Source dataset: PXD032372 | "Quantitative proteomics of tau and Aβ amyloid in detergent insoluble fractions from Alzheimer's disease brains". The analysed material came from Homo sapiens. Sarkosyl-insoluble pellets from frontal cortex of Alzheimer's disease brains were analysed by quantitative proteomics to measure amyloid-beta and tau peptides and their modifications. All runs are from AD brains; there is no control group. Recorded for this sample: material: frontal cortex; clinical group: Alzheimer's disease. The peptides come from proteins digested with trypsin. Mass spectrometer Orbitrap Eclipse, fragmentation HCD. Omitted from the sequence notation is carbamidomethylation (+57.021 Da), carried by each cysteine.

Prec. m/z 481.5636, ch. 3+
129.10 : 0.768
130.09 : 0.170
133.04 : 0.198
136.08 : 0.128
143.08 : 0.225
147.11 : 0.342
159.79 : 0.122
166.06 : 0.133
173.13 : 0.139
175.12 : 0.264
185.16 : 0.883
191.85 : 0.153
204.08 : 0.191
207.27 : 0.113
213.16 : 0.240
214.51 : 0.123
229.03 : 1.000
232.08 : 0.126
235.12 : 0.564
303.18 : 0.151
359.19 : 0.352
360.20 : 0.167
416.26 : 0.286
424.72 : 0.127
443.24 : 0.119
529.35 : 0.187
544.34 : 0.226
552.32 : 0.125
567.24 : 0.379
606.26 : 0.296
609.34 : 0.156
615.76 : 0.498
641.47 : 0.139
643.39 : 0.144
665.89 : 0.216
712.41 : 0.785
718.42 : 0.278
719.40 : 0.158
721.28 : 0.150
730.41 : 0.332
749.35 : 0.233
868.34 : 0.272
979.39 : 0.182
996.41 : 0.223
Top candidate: VIPHQFDSCPDK
Posterior probability: 0.99
Modifications: only the fixed ones
Calculated monoisotopic mass: 1441.6660 Da
Precursor mass error: +2.1 ppm
Share of listed intensity explained: 41%
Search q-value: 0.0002
Protein: EVI5-like protein (EVI5L, Q96CN4)
Fragment matches: 185.16 [a2], 129.10 [y1-H2O], 615.76 [y10 2+], 567.24 [y9 2+], 359.19 [y3], 147.11 [y1], 606.26 [y5], 868.34 [y7], 213.16 [b2], 996.41 [y8], 133.04 [imm. C(cam)], 979.39 [y8-NH3], 130.09 [y1-NH3], 721.28 [y6]